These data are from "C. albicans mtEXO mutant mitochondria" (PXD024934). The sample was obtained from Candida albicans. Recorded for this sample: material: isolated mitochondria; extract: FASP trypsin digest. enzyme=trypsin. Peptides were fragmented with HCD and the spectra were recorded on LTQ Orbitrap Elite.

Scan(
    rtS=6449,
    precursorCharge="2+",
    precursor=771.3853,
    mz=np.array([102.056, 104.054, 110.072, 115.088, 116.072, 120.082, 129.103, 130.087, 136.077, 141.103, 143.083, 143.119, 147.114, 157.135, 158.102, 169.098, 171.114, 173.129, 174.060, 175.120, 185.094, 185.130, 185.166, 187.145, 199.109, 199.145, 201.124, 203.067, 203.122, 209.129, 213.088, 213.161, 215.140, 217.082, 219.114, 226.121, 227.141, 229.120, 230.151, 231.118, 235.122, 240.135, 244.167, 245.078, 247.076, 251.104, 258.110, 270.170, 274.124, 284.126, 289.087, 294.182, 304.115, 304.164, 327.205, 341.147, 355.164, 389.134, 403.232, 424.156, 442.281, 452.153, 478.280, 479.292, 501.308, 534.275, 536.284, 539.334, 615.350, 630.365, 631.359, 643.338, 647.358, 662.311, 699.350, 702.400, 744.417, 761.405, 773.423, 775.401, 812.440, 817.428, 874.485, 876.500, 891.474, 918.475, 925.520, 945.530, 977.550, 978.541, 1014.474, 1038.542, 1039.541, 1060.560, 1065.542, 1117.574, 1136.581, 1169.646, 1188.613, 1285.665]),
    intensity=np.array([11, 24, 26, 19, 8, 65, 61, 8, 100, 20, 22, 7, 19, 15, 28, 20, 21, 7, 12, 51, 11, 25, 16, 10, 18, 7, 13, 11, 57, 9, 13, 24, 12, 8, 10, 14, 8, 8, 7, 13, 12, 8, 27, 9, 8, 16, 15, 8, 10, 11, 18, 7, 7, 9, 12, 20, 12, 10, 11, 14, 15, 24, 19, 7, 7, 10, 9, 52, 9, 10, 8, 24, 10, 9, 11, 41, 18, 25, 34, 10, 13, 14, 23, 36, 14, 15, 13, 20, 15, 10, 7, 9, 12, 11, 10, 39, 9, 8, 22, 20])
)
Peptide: [Acetyl]-MDYLTPSTLPHPK
Match probability: 90%
Competing matches: nothing close
Mods: acetylation on the N-terminus; Elemental formula: C70H108N16O21S; Monoisotopic mass: 1540.7596 Da; Taxon: Candida albicans; Precursor neutral mass: 1540.756 Da; Stretches of unproven order: P6-L9, P10-H11
Annotation:
mz,ion
147.11,y1
244.17,y2
478.28,y4
876.50,y8
977.55,y9
174.06,b1
289.09,b2
452.15,b3
129.10,y1-H2O
130.09,y1-NH3
227.14,y2-NH3
424.16,a3
104.05,imm. M
110.07,imm. H
136.08,imm. Y
Likely also present: MVPTKPMC[Carbamidomethyl]VEAFTDYPPLGR (3+), giving y1 175.12, b2 231.12, y4 442.28, y5 539.33, y6 702.40, y7 817.43, y8 918.48, y9 1065.54, y10 1136.58